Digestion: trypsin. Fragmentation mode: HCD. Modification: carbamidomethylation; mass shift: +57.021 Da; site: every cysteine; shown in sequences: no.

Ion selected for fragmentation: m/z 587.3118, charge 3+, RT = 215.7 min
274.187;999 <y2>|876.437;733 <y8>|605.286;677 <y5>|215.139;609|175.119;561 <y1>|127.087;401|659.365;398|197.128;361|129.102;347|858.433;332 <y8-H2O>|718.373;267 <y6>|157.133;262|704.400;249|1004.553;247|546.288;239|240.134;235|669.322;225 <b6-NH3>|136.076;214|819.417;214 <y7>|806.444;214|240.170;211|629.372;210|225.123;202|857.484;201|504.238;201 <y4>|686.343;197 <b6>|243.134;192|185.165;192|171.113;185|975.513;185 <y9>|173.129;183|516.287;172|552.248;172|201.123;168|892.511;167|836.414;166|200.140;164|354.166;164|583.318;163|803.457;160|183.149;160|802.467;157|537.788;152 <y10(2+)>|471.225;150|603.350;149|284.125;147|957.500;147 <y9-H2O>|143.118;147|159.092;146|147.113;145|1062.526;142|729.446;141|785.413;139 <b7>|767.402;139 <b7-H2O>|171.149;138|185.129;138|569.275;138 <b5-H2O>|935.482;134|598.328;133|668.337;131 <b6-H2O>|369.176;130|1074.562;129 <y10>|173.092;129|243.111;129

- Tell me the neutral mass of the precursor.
  First m/z − 1.00728, then × 3: 1758.914 Da.

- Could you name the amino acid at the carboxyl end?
  Arginine, symbol R.

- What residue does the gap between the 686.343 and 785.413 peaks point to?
  Delta = 99.070; match: valine (V) (residue mass 99.068).

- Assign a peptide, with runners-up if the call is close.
  [+43.0058]-ENKTAVVVGTITDDVR (confidence 99%)

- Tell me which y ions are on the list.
  y1, y2, y4, y5, y6, y7, y8, y9 and y10.

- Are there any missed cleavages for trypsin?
  1 left uncut: after K3.